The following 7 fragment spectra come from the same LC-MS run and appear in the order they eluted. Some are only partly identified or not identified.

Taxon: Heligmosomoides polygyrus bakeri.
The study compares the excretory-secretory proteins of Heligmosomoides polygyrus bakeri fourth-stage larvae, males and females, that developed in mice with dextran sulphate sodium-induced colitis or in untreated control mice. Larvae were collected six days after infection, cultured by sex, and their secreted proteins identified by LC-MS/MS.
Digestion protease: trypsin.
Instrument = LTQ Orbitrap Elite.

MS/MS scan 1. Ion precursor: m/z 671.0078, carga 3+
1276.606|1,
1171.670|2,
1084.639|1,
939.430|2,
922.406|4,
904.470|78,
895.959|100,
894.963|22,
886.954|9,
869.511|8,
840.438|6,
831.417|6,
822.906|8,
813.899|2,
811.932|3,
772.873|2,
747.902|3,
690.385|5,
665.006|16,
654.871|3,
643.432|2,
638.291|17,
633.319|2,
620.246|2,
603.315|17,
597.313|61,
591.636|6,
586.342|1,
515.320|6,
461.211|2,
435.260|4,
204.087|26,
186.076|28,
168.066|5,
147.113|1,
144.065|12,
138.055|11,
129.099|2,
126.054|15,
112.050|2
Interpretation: QGQDAHSSKPEKPATVK plus O-linked sugar of composition HexNAc1 (+203.079 Da), site not determined
How sure: 90%
Other possibilities: none in contention
Explained peaks:
1276.606|1 b12-NH3+,
1171.670|2 y11+,
1084.639|1 y10+,
939.430|2 b9+,
922.406|4 b9-NH3+,
904.470|78 Y0++,
895.959|100 ?,
894.963|22 ?,
886.954|9 ?,
869.511|8 y8+,
840.438|6 y16++,
831.417|6 b16++,
822.906|8 b16-NH3++,
813.899|2 ?,
811.932|3 y15++,
772.873|2 b15-H2O++,
747.902|3 y14++,
690.385|5 y13++,
665.006|16 ?,
654.871|3 y12++,
643.432|2 ?,
638.291|17 ?,
633.319|2 ?,
620.246|2 b6-NH3+,
603.315|17 Y0+++,
597.313|61 ?,
591.636|6 ?,
586.342|1 y11++,
515.320|6 y5+,
461.211|2 b9-H2O++,
435.260|4 y8++,
204.087|26 oxonium HexNAc,
186.076|28 oxonium HexNAc-H2O,
168.066|5 oxonium HexNAc-2H2O,
147.113|1 y1+,
144.065|12 oxonium HexNAc fragment,
138.055|11 oxonium HexNAc fragment,
129.099|2 ?,
126.054|15 ?,
112.050|2 ?

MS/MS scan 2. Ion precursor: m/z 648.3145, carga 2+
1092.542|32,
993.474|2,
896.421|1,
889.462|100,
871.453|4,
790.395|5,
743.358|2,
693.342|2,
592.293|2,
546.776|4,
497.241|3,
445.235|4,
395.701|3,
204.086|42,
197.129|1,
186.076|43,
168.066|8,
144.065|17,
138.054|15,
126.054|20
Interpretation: VPTGSATEK, carrying O-linked sugar of composition HexNAc2 (+406.159 Da) at an undetermined site
How sure: 90%
Other possibilities: none in contention
Explained peaks:
1092.542|32 Y1+,
993.474|2 ?,
896.421|1 ?,
889.462|100 Y0+,
871.453|4 ?,
790.395|5 y8+,
743.358|2 b8+,
693.342|2 y7+,
592.293|2 y6+,
546.776|4 Y1++,
497.241|3 ?,
445.235|4 Y0++,
395.701|3 y8++,
204.086|42 oxonium HexNAc,
197.129|1 b2+,
186.076|43 oxonium HexNAc-H2O,
168.066|8 oxonium HexNAc-2H2O,
144.065|17 oxonium HexNAc fragment,
138.054|15 oxonium HexNAc fragment,
126.054|20 ?

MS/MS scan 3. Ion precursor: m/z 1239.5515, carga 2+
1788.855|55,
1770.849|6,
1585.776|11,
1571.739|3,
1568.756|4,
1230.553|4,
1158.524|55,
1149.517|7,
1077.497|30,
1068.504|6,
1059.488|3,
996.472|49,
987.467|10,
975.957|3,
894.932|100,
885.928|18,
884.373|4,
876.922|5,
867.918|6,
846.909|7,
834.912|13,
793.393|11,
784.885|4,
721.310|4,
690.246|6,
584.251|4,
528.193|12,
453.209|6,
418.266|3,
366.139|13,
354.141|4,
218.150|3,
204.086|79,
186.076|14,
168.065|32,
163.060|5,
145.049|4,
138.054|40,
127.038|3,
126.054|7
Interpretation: ESHVMHYGN[Glycan:HexNAc2Hex3]LSIAK
How sure: 90%
Other possibilities: none in contention
Formula: C103H164N22O46S | Theoretical neutral mass: 2477.0891 Da | Residues whose order the peaks leave open: E1-H3, G8-L10, S11-I12, A13-K14
Explained peaks:
1788.855|55 Y1+,
1770.849|6 ?,
1585.776|11 Y0+,
1571.739|3 ?,
1568.756|4 ?,
1230.553|4 ?,
1158.524|55 Y4++,
1149.517|7 ?,
1077.497|30 Y3++,
1068.504|6 ?,
1059.488|3 ?,
996.472|49 Y2++,
987.467|10 ?,
975.957|3 ?,
894.932|100 Y1++,
885.928|18 ?,
884.373|4 b7+,
876.922|5 ?,
867.918|6 ?,
846.909|7 ?,
834.912|13 ?,
793.393|11 Y0++,
784.885|4 ?,
721.310|4 b6+,
690.246|6 ?,
584.251|4 b5+,
528.193|12 oxonium Hex2HexNAc,
453.209|6 b4+,
418.266|3 y4+,
366.139|13 oxonium HexHexNAc,
354.141|4 b3+,
218.150|3 y2+,
204.086|79 oxonium HexNAc,
186.076|14 oxonium HexNAc-H2O,
168.065|32 oxonium HexNAc-2H2O,
163.060|5 ?,
145.049|4 ?,
138.054|40 oxonium HexNAc fragment,
127.038|3 ?,
126.054|7 ?

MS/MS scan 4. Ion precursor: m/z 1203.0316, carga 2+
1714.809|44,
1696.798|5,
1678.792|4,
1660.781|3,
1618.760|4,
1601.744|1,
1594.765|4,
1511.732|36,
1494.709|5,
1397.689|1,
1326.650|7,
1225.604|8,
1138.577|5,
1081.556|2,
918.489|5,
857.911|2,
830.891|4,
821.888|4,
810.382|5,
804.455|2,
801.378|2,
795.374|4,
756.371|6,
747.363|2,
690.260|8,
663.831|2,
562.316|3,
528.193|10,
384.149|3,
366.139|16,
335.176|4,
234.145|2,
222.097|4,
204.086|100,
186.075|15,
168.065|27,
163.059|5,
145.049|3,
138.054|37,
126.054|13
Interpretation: unidentified

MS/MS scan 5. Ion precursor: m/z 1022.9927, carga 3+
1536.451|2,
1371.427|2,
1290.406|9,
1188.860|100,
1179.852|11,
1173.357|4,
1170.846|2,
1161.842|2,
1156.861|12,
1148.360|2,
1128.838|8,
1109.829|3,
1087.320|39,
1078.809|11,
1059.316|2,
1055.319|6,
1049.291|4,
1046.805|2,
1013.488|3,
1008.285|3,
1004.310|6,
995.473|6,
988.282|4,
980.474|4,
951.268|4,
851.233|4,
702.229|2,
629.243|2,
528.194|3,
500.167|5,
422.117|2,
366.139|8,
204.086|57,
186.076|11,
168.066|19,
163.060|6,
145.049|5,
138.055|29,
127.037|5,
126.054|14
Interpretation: SAN[Glycan:HexNAc2Hex3]C[Methylthio]SEC[Methylthio]DVNAHC[Methylthio]SDGM[Oxidation]C[Methylthio]K selected as M+1
How sure: 90%
Other possibilities: none in contention
Formula: C110H180N26O57S9 | Theoretical neutral mass: 3064.9472 Da | Residues whose order the peaks leave open: S1-A2, S5-E6, C7-V9, S14-D15, G16-K19
Explained peaks:
1536.451|2 y13+,
1371.427|2 Y3++,
1290.406|9 Y2++,
1188.860|100 Y1++,
1179.852|11 ?,
1173.357|4 y10+,
1170.846|2 ?,
1161.842|2 ?,
1156.861|12 ?,
1148.360|2 ?,
1128.838|8 ?,
1109.829|3 ?,
1087.320|39 Y0++,
1078.809|11 ?,
1059.316|2 y9+,
1055.319|6 ?,
1049.291|4 ?,
1046.805|2 ?,
1013.488|3 ?,
1008.285|3 y17++,
1004.310|6 ?,
995.473|6 ?,
988.282|4 y8+,
980.474|4 ?,
951.268|4 y16++,
851.233|4 y7+,
702.229|2 y6+,
629.243|2 ?,
528.194|3 oxonium Hex2HexNAc,
500.167|5 y4+,
422.117|2 b4+,
366.139|8 oxonium HexHexNAc,
204.086|57 oxonium HexNAc,
186.076|11 oxonium HexNAc-H2O,
168.066|19 oxonium HexNAc-2H2O,
163.060|6 ?,
145.049|5 ?,
138.055|29 oxonium HexNAc fragment,
127.037|5 ?,
126.054|14 ?

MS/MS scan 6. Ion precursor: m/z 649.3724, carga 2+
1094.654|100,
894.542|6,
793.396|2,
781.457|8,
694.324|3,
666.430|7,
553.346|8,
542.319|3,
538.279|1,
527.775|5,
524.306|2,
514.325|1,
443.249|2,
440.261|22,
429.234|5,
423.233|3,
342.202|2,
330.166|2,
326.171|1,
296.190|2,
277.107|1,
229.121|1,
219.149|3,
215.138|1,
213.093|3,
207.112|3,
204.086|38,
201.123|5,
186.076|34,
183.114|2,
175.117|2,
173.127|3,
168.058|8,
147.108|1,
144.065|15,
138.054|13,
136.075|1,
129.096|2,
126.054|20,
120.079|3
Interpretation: VT[Glycan:O-HexNAc1]LDIIPPAR
How sure: 90%
Other possibilities: none in contention
Formula: C58H100N14O19 | Theoretical neutral mass: 1296.7289 Da | Organism: Heligmosomoides polygyrus | Residues whose order the peaks leave open: V1-T2, P7-A9
Explained peaks:
1094.654|100 Y0+,
894.542|6 y8+,
793.396|2 ?,
781.457|8 y7+,
694.324|3 ?,
666.430|7 y6+,
553.346|8 y5+,
542.319|3 b5+,
538.279|1 ?,
527.775|5 ?,
524.306|2 b5-H2O+,
514.325|1 a5+,
443.249|2 int. TLDI,
440.261|22 y4+,
429.234|5 b4+,
423.233|3 y4-NH3+,
342.202|2 int. LDI,
330.166|2 int. TLD,
326.171|1 ?,
296.190|2 ?,
277.107|1 ?,
229.121|1 ?,
219.149|3 ?,
215.138|1 int. TL,
213.093|3 ?,
207.112|3 ?,
204.086|38 oxonium HexNAc,
201.123|5 b2+,
186.076|34 oxonium HexNAc-H2O,
183.114|2 b2-H2O+,
175.117|2 y1+,
173.127|3 a2+,
168.058|8 ?,
147.108|1 ?,
144.065|15 oxonium HexNAc fragment,
138.054|13 oxonium HexNAc fragment,
136.075|1 ?,
129.096|2 ?,
126.054|20 ?,
120.079|3 ?

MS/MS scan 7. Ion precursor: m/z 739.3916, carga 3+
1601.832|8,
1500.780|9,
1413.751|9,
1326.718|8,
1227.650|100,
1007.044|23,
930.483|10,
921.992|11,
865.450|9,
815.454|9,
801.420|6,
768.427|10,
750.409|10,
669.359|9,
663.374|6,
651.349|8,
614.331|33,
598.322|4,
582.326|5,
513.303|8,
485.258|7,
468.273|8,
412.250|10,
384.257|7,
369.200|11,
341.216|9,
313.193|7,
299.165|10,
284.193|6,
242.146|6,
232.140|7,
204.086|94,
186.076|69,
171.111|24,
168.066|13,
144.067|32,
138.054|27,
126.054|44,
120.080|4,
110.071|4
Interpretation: AVLGATSSVPTVDFSIVHGR and O-linked sugar of composition HexNAc1 (+203.079 Da), position not fixed by the fragments
How sure: 90%
Other possibilities: none in contention
Explained peaks:
1601.832|8 y15+,
1500.780|9 y14+,
1413.751|9 y13+,
1326.718|8 y12+,
1227.650|100 y11+,
1007.044|23 Y0++,
930.483|10 y8+,
921.992|11 y18++,
865.450|9 y17++,
815.454|9 y7+,
801.420|6 y15++,
768.427|10 b9-H2O+,
750.409|10 ?,
669.359|9 b8-H2O+,
663.374|6 ?,
651.349|8 ?,
614.331|33 y11++,
598.322|4 ?,
582.326|5 b7-H2O+,
513.303|8 b6+,
485.258|7 ?,
468.273|8 y4+,
412.250|10 b5+,
384.257|7 ?,
369.200|11 y3+,
341.216|9 b4+,
313.193|7 ?,
299.165|10 ?,
284.193|6 b3+,
242.146|6 ?,
232.140|7 y2+,
204.086|94 oxonium HexNAc,
186.076|69 oxonium HexNAc-H2O,
171.111|24 b2+,
168.066|13 oxonium HexNAc-2H2O,
144.067|32 oxonium HexNAc fragment,
138.054|27 oxonium HexNAc fragment,
126.054|44 ?,
120.080|4 imm F,
110.071|4 imm H